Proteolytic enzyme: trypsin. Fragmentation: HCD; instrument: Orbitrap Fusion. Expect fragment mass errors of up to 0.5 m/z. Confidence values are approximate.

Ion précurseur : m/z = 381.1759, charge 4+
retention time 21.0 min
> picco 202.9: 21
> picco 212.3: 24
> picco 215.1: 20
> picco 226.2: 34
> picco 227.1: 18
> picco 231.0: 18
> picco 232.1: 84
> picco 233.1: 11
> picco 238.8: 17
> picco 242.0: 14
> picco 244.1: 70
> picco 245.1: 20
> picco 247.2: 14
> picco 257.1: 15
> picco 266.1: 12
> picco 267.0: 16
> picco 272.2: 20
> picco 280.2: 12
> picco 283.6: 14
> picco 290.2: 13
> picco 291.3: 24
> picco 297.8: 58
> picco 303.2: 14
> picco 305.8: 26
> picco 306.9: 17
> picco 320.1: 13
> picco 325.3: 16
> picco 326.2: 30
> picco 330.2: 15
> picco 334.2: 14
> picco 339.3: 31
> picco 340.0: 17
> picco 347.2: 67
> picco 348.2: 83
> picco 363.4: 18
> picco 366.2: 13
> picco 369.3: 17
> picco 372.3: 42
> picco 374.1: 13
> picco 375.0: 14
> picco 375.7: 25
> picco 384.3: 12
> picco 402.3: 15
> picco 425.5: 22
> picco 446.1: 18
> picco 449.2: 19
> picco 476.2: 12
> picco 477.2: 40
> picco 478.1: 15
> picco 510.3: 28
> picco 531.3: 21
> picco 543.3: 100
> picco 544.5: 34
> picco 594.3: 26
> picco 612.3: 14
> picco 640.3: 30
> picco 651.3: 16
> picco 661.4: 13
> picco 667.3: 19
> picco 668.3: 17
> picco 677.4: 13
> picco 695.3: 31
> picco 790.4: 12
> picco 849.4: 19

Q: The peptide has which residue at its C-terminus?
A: Arginine (R)

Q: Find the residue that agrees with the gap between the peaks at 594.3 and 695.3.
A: Observed difference: 101.0. Matching residue: threonine (T). Residue mass: 101.0.

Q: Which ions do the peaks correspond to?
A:
b3^2+: 212.3
y2: 232.1
b5^2+: 297.8
b6-18^2+: 339.3
y3: 347.2
b6^2+: 348.2
y4: 510.3
b5: 594.3
b6-18: 677.4
b6: 695.3
b8: 849.4

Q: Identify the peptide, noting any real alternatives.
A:
- REHGNTPGYYDGR | 99%

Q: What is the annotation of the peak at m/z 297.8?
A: The annotation at m/z 297.8 is b5^2+, which stands for the first 5 residues (REHGN), charge 2+.

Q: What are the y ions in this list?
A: y2, y3 and y4.

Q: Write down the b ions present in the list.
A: b3, b5, b6 and b8.